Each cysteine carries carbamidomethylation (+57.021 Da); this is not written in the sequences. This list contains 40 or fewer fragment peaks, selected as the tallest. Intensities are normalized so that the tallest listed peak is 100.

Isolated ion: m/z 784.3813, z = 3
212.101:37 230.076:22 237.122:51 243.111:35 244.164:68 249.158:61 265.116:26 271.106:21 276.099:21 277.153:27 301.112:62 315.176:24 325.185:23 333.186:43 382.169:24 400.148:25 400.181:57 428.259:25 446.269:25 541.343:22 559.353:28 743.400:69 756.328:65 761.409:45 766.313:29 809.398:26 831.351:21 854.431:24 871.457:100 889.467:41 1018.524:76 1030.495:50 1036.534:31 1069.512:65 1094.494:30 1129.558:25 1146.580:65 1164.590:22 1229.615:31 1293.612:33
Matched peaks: -
Top candidate: no peptide assigned
Measured neutral mass: 2350.122 Da

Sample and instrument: enzyme=trypsin. Acquisition: HCD on Orbitrap Fusion Lumos.